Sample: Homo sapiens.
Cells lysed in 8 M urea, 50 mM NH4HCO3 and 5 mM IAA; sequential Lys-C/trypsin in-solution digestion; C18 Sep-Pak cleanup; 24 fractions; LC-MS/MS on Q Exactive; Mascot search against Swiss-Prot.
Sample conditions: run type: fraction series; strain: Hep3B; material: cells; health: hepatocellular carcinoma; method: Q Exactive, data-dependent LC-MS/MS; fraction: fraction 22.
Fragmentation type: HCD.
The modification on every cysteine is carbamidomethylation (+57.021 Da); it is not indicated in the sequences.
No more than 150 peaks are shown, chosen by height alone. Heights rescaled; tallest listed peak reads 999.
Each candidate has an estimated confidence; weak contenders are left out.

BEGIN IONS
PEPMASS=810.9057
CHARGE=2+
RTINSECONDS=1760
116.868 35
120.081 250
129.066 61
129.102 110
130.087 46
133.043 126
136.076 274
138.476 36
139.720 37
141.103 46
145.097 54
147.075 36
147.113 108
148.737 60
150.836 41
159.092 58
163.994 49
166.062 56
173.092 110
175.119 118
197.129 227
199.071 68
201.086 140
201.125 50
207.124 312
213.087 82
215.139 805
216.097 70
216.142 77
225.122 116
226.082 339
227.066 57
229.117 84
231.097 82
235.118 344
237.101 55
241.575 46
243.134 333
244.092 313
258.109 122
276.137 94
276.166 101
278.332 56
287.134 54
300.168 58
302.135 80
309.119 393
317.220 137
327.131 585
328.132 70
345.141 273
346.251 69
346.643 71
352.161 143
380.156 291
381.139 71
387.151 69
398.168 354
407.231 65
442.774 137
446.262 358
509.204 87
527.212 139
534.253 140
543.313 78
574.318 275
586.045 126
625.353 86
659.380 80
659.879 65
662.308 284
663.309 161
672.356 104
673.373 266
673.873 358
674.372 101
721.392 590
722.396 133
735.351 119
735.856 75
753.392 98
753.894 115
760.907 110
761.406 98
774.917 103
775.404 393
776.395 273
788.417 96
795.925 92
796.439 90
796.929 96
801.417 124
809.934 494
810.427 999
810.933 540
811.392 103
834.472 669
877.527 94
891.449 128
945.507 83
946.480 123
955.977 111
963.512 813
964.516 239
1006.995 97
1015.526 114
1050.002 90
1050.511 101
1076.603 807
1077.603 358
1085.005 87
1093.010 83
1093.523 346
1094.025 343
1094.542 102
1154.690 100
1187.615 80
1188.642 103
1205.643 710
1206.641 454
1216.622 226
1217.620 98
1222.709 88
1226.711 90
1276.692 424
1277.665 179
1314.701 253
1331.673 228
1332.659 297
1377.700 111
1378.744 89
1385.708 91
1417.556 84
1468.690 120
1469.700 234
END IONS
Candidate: ENTAELEIFQEGIK
Certainty: 99%
Modifications: none | Monoisotopic mass: 1619.8043 Da | Bond coverage: 11 of 13 | From protein: HEAT repeat-containing protein 5A (HEATR5A, Q86XA9) | Order not shown by the fragments: E1-N2, G12-I13
Fragment matches:
120.081: imm(F)
129.102: y1-H2O
130.087: y1-NH3
147.113: y1
216.097: a2
226.082: b2-H2O
227.066: b2-NH3
244.092: b2
287.134: int NTA
302.135: int TAE
317.220: y3
327.131: b3-H2O
328.132: b3-H2O iso1
345.141: b3
398.168: b4-H2O
446.262: y4
527.212: b5-H2O
574.318: y5
721.392: y6
722.396: y6 iso1
834.472: y7
945.507: y8-H2O
946.480: y8-NH3
963.512: y8
964.516: y8 iso1
1076.603: y9
1077.603: y9 iso1
1187.615: y10-H2O
1205.643: y10
1206.641: y10 iso1
1276.692: y11